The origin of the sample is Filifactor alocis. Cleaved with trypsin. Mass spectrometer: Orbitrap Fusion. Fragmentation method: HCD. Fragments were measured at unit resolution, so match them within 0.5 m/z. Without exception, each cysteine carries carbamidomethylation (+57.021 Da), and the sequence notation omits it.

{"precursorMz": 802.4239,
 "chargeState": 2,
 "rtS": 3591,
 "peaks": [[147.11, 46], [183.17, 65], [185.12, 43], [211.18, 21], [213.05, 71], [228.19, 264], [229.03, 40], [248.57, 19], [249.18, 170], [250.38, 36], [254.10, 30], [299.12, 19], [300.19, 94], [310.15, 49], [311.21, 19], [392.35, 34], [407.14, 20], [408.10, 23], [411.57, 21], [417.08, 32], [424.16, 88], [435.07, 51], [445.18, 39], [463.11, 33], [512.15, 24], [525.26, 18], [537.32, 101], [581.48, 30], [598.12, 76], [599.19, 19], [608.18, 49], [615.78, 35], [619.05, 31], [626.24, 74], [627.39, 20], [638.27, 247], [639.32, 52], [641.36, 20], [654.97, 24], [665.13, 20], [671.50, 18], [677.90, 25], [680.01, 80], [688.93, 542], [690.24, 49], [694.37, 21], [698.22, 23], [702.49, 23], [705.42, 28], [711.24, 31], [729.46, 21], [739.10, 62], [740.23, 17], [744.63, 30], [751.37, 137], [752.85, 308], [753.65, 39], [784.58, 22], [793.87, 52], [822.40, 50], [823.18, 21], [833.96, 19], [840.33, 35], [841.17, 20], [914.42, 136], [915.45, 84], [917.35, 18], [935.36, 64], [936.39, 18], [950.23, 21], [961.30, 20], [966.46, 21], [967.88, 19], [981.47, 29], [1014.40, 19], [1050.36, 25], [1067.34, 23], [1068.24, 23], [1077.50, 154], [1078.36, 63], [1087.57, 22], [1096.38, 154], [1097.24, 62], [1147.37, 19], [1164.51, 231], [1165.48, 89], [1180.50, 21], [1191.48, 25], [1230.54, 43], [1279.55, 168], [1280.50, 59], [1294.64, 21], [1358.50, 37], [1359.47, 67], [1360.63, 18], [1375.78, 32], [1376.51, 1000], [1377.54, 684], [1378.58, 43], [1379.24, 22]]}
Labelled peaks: 147.11 = y1 | 310.15 = y2 | 424.16 = y3 | 537.32 = y4 | 638.27 = y5 | 751.37 = y6 | 914.42 = y7 | 1077.50 = y8 | 1164.51 = y9 | 1279.55 = y10 | 1376.51 = y11 | 688.93 = y11^2 | 752.85 = y12^2 | 228.19 = b2 | 690.24 = b6 | 966.46 = b8 | 1180.50 = b10 | 1294.64 = b11 | 407.14 = y3-NH3 | 211.18 = b2-NH3 | 1050.36 = b9-NH3 | 639.32 = y5 iso1 | 915.45 = y7 iso1 | 1078.36 = y8 iso1 | 1165.48 = y9 iso1 | 1280.50 = y10 iso1 | 1377.54 = y11 iso1
Peptide: VKPDSYYITLNYK [secure]
Modifications: none; Mass error: +2.4 ppm; Matched intensity: 63%; Cleavages seen: 12 of 12; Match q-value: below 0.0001; Stretches of unproven order: none